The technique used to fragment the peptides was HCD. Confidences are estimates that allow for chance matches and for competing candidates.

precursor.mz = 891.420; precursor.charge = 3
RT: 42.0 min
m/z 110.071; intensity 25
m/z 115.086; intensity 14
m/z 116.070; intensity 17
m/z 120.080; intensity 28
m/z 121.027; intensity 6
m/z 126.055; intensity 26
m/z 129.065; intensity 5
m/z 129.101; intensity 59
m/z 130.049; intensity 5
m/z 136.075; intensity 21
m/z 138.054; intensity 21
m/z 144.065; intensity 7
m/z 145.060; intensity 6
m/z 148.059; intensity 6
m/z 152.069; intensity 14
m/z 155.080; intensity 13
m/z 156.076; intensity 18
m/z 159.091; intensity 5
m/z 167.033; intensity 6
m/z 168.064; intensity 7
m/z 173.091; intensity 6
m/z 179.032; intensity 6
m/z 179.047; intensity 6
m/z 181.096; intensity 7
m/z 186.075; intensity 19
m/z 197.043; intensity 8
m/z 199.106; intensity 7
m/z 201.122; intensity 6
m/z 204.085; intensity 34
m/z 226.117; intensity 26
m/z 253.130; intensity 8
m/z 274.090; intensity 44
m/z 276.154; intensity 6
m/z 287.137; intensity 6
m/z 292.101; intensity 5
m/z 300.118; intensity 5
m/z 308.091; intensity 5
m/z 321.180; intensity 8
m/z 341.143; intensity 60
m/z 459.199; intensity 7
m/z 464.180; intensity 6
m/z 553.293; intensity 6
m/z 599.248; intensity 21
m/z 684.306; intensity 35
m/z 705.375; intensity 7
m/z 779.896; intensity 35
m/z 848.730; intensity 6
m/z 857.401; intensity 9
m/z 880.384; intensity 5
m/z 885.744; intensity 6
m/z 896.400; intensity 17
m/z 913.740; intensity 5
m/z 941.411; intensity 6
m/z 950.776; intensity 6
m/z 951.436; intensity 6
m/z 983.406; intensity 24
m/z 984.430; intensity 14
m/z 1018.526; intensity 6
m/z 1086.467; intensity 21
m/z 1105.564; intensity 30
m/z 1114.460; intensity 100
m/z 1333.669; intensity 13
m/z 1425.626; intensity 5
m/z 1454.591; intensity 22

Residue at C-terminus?
Glutamate (E)

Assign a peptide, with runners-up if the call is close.
[Acetyl]-MERPQPDSMPQDLSEALKEATKE (confidence 0.99)

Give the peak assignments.
130.049 [y1-H2O], 148.059 [y1], 276.154 [y2], 300.118 [int PDS], 341.143 [int QPD], 459.199 [b3], 553.293 [y10++], 684.306 [b5], 705.375 [y6], 779.896 [y14++], 885.744 [precursor-NH3+++], 896.400 [b7], 983.406 [b8], 984.430 [b17++], 1018.526 [y9], 1086.467 [a9], 1105.564 [y10], 1114.460 [b9], 1333.669 [y12], 1454.591 [b12]

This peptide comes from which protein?
Heme oxygenase 1 (HMOX1, P09601), residues 1 to 23.

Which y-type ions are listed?
y1, y2, y6, y9, y10, y12 and y14.

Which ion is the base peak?
m/z 1114.460 is due to b9, that is, the first 9 residues (MERPQPDSM), charge 1+.